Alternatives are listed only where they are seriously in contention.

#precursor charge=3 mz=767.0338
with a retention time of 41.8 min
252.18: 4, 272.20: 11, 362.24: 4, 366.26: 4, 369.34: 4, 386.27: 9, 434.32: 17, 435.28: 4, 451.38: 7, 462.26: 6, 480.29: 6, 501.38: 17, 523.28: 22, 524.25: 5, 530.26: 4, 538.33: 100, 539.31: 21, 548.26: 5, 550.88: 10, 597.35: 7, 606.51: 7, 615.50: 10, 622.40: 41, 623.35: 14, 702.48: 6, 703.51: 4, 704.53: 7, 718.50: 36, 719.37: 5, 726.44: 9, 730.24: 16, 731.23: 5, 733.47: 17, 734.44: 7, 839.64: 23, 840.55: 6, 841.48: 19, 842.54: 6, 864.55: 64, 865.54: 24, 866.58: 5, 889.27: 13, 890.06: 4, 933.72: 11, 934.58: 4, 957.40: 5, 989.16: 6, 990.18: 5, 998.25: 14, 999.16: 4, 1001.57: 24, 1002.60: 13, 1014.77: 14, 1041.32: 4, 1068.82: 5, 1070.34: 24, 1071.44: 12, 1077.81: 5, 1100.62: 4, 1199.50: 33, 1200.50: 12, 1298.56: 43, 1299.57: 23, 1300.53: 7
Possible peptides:
* [iTRAQ8plex]-EYEDNDEVHIEVHNPR	99%
Modified residues: an iTRAQ 8-plex tag on the N-terminus; Formula: C91[13C]7H147N28[15N]O35; Theoretical neutral mass: 2298.0820 Da
Peak assignments: 272.20 is y_2 | 386.27 is y_3 | 434.32 is b_1 | 435.28 is b_1 M+1 | 501.38 is y_8^2+ | 523.28 is y_4 | 524.25 is y_4 M+1 | 550.88 is y_9^2+ | 597.35 is b_2 | 615.50 is y_10^2+ | 622.40 is y_5 | 623.35 is y_5 M+1 | 718.50 is b_9^2+ | 726.44 is b_3 | 730.24 is y_12^2+ | 733.47 is y_6-H2O | 839.64 is b_11^2+ | 841.48 is b_4 | 842.54 is b_4 M+1 | 864.55 is y_7 | 865.54 is y_7 M+1 | 889.27 is b_12^2+ | 933.72 is y_15^2+ | 957.40 is b_13^2+ | 1001.57 is y_8 | 1002.60 is y_8 M+1 | 1014.77 is b_14^2+ | 1100.62 is y_9 | 1199.50 is b_7 | 1200.50 is b_7 M+1 | 1298.56 is b_8 | 1299.57 is b_8 M+1

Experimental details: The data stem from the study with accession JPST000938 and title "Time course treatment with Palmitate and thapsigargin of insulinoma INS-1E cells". Organism: Rattus rattus. The sample: material: INS-1E insulinoma cells; strain: INS-1E. Enzyme: trypsin. MS instrument: LTQ Orbitrap Velos | fragmentation: CID. Low-resolution MS/MS; allow 0.5 m/z on fragment masses.